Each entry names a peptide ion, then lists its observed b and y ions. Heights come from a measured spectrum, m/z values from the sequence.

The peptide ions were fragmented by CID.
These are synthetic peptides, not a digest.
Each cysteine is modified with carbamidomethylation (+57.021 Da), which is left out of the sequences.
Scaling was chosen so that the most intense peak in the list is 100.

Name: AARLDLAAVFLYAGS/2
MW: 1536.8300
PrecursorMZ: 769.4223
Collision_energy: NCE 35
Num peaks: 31
234.108 1 y3
299.183 1 b3
356.211 1 b7(2+)
391.730 1 b8(2+)
397.172 13 y4
412.267 1 b4
441.264 2 b9(2+)
510.256 12 y5
514.798 13 b10(2+)
527.294 3 b5
571.340 24 b11(2+)
640.378 9 b6
652.872 87 b12(2+)
657.324 61 y6
688.390 75 b13(2+)
698.385 3 y13(2+)
711.415 14 b7
716.901 36 b14(2+)
733.904 2 y14(2+)
756.393 7 y7
782.452 18 b8
827.430 6 y8
881.520 100 b9
898.467 2 y9
1011.551 1 y10
1028.589 33 b10
1126.578 1 y11
1141.673 47 b11
1239.662 1 y12
1304.736 15 b12
1375.773 2 b13

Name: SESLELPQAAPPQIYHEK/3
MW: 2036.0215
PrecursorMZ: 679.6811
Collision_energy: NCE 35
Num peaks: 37
217.082 7 b2
276.155 1 y2
288.642 1 y4(2+)
304.114 3 b3
345.184 1 y5(2+)
409.214 1 y6(2+)
413.214 1 y3
417.198 2 b4
457.740 1 y7(2+)
506.267 26 y8(2+)
541.785 2 y9(2+)
546.241 5 b5
576.278 1 y4
577.304 2 y10(2+)
641.333 10 y11(2+)
659.325 10 b6
689.859 39 y12(2+)
746.401 30 y13(2+)
756.377 1 b7
810.923 47 y14(2+)
817.420 1 y6
867.465 16 y15(2+)
881.444 1 b16(2+)
884.436 1 b8
910.981 100 y16(2+)
914.473 2 y7
945.965 1 b17(2+)
955.473 1 b9
975.502 1 y17(2+)
1011.526 15 y8
1026.510 4 b10
1082.563 2 y9
1123.563 1 b11
1153.600 2 y10
1220.616 1 b12
1348.674 1 b13
1378.711 1 y12

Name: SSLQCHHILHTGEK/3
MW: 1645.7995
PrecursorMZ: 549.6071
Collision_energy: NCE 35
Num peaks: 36
147.113 1 y1
167.092 1 y3(2+)
175.071 4 b2
276.155 1 y2
286.145 2 y5(2+)
288.155 2 b3
333.177 2 y3
342.687 1 y6(2+)
357.155 2 b6(2+)
399.229 4 y7(2+)
416.214 5 b4
425.685 11 b7(2+)
434.225 6 y4
467.759 5 y8(2+)
482.227 14 b8(2+)
536.288 21 y9(2+)
538.769 22 b9(2+)
571.283 11 y5
576.245 1 b5
607.298 20 b10(2+)
616.304 42 y10(2+)
657.822 3 b11(2+)
680.333 30 y11(2+)
684.367 22 y6
686.333 4 b12(2+)
713.304 3 b6
736.875 100 y12(2+)
750.854 51 b13(2+)
780.391 13 y13(2+)
797.452 4 y7
850.362 6 b7
934.510 5 y8
963.447 2 b8
1071.569 1 y9
1076.531 2 b9
1231.600 1 y10

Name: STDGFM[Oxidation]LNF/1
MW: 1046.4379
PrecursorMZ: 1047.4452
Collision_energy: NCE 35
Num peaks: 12
304.114 1 b3
361.135 1 b4
393.213 2 y3
508.204 4 b5
540.249 34 y4
655.239 33 b6
687.317 9 y5
744.339 9 y6
768.323 69 b7
859.365 31 y7
882.366 100 b8
960.413 2 y8

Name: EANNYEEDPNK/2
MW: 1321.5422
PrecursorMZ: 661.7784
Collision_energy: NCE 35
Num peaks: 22
201.087 1 b2
261.156 3 y2
315.130 1 b3
358.208 58 y3
366.164 5 y6(2+)
429.173 2 b4
473.235 54 y4
504.717 1 y8(2+)
561.739 20 y9(2+)
592.236 13 b5
597.257 2 y10(2+)
602.278 41 y5
721.279 4 b6
731.321 100 y6
850.321 8 b7
894.384 40 y7
965.348 23 b8
1008.427 14 y8
1062.401 1 b9
1122.470 10 y9
1176.444 3 b10
1193.507 1 y10

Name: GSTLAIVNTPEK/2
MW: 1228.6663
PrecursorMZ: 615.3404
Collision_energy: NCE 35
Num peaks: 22
246.108 3 b3
276.155 1 y2
344.187 1 y6(2+)
359.193 12 b4
373.208 55 y3
430.230 30 b5
436.248 1 y8(2+)
474.256 56 y4
492.790 3 y9(2+)
543.314 67 b6
586.830 3 y11(2+)
588.299 62 y5
642.382 34 b7
687.367 100 y6
756.425 34 b8
800.451 87 y7
857.473 41 b9
871.488 59 y8
954.525 1 b10
984.572 7 y9
1083.568 5 b11
1085.620 1 y10

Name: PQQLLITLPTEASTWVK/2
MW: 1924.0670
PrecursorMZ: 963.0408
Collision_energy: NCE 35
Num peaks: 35
354.177 9 b3
432.261 1 y3
461.237 1 y8(2+)
467.261 8 b4
509.764 1 y9(2+)
533.308 1 y4
566.306 1 y10(2+)
580.345 19 b5
616.830 1 y11(2+)
620.340 15 y5
673.372 1 y12(2+)
691.377 4 y6
693.429 23 b6
786.456 1 y14(2+)
794.477 14 b7
820.420 1 y7
850.485 2 y15(2+)
907.561 26 b8
914.514 1 y16(2+)
921.468 4 y8
1004.614 1 b9
1018.520 100 y9
1105.662 1 b10
1131.604 34 y10
1232.652 69 y11
1234.704 1 b11
1305.741 1 b12
1345.736 47 y12
1392.773 2 b13
1458.820 15 y13
1493.821 1 b14
1571.904 4 y14
1679.900 1 b15
1699.963 6 y15
1778.969 3 b16

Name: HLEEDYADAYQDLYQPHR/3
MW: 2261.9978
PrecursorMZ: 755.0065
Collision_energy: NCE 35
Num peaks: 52
251.150 10 b2
255.121 1 b4(2+)
269.148 1 y4(2+)
312.178 4 y2
350.680 5 y5(2+)
380.193 2 b3
394.167 1 b6(2+)
407.222 14 y6(2+)
409.231 100 y3
429.685 4 b7(2+)
464.735 3 y7(2+)
487.199 6 b8(2+)
509.235 5 b4
522.717 10 b9(2+)
528.765 4 y8(2+)
537.289 40 y4
604.249 8 b10(2+)
610.296 10 y9(2+)
624.262 18 b5
645.815 21 y10(2+)
668.278 5 b11(2+)
700.353 72 y5
703.328 10 y11(2+)
725.792 11 b12(2+)
782.334 18 b13(2+)
787.326 21 b6
813.437 24 y6
820.379 13 y13(2+)
858.363 19 b7
863.865 14 b14(2+)
877.892 4 y14(2+)
927.894 3 b15(2+)
928.464 54 y7
942.413 11 y15(2+)
973.390 42 b8
976.421 2 b16(2+)
1006.935 53 y16(2+)
1044.427 80 b9
1056.522 31 y8
1063.477 21 y17(2+)
1207.490 27 b10
1219.585 7 y9
1290.623 3 y10
1335.549 5 b11
1405.650 2 y11
1450.576 15 b12
1476.687 1 y12
1563.660 8 b13
1726.723 2 b14
1754.777 1 y14
1854.782 1 b15
1951.834 1 b16

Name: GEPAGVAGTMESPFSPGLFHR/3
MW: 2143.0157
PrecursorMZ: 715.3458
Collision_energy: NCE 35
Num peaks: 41
230.127 1 y3(2+)
284.124 1 b3
286.669 1 y4(2+)
312.178 1 y2
315.180 1 y5(2+)
355.161 2 b4
363.706 3 y6(2+)
407.222 1 y7(2+)
412.183 1 b5
459.246 1 y3
480.756 1 y8(2+)
511.251 8 b6
529.283 3 y9(2+)
572.330 2 y4
572.799 6 y10(2+)
582.288 11 b7
629.352 1 y5
637.320 3 y11(2+)
639.310 4 b8
702.840 13 y12(2+)
726.405 3 y6
740.357 1 b9
753.364 5 y13(2+)
781.875 34 y14(2+)
813.437 3 y7
817.393 40 y15(2+)
866.927 11 y16(2+)
871.398 2 b10
895.438 31 y17(2+)
930.957 6 y18(2+)
960.505 1 y8
979.483 100 y19(2+)
1000.440 2 b11
1057.558 1 y9
1087.472 1 b12
1144.590 1 y10
1184.525 1 b13
1273.632 1 y11
1331.594 1 b14
1418.626 1 b15
1505.721 1 y13

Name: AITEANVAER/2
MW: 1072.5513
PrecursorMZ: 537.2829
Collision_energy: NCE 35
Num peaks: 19
175.119 4 y1
185.128 16 b2
286.176 7 b3
294.659 1 y5(2+)
304.162 13 y2
375.199 31 y3
415.219 10 b4
445.222 100 y8(2+)
474.267 8 y4
486.256 14 b5
501.764 3 y9(2+)
588.310 26 y5
600.299 4 b6
659.347 34 y6
699.367 16 b7
770.404 8 b8
788.390 19 y7
889.437 82 y8
899.447 6 b9

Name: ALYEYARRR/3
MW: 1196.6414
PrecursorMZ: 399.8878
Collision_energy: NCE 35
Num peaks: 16
166.114 1 y2(2+)
175.119 1 y1
185.128 5 b2
244.164 1 y3(2+)
279.683 1 y4(2+)
331.220 1 y2
348.192 1 b3
361.214 3 y5(2+)
425.736 6 y6(2+)
434.222 1 b7(2+)
477.234 1 b4
487.321 1 y3
507.267 100 y7(2+)
512.272 1 b8(2+)
563.809 7 y8(2+)
640.298 1 b5